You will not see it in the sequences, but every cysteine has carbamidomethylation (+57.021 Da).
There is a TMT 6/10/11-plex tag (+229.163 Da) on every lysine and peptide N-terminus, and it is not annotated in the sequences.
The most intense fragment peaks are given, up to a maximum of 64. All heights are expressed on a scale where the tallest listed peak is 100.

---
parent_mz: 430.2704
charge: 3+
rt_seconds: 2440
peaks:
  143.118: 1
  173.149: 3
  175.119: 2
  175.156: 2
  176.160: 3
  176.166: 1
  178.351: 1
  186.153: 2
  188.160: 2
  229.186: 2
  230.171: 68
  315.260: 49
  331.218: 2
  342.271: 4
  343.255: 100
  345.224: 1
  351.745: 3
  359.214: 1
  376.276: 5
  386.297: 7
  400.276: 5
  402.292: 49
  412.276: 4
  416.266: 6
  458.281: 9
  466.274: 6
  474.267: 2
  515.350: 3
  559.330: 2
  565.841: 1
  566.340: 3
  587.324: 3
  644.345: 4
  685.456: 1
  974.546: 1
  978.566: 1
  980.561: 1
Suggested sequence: LDEGLRK 95%
PTMs: only the fixed ones; Calculated monoisotopic mass: 1287.7916 Da; Precursor mass error: -1.8 ppm; Bonds covered: 5 of 6; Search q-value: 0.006; Precursor neutral mass: 1287.789 Da
Fragment assignments: {"230.17": "cleaved tag", "315.26": "a1", "343.26": "b1", "351.75": "y4(2+)", "376.28": "y1", "416.27": "y5(2+)", "458.28": "b2", "515.35": "y2-NH3", "559.33": "a3", "587.32": "b3", "644.35": "b4", "685.46": "y4-NH3"}

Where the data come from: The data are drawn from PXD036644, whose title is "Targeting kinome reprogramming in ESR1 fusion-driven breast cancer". Organisms in this study: Homo sapiens and Mus musculus. Peptides were produced with trypsin as the protease. Which instrument and fragmentation? LTQ Orbitrap and HCD.